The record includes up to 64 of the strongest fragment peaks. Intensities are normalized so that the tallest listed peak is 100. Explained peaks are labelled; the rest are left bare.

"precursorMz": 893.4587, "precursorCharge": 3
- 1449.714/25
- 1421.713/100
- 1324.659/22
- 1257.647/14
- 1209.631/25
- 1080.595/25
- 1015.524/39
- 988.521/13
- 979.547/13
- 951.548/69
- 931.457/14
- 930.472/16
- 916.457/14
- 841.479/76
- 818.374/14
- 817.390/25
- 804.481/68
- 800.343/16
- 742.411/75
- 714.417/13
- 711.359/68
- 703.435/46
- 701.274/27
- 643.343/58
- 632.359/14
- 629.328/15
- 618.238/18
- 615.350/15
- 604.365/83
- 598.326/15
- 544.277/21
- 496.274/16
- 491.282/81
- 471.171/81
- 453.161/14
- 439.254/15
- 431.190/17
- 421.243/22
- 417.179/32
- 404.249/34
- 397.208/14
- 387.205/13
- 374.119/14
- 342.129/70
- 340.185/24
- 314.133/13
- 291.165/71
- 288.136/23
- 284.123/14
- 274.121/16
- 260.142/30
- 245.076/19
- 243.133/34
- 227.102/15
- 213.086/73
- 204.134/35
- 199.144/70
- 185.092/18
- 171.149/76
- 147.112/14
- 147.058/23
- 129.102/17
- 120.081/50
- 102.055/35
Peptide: unassigned
Neutral mass: 2677.354 Da

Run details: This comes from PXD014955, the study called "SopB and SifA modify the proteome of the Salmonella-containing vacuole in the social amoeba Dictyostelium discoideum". Species in the dataset: Dictyostelium discoideum and Salmonella enterica subsp. enterica serovar Typhimurium str. 14028S. Recorded for this sample: fraction: gel slice 3. The sample was digested using trypsin. Fragmentation was carried out by HCD, with Q Exactive as the instrument.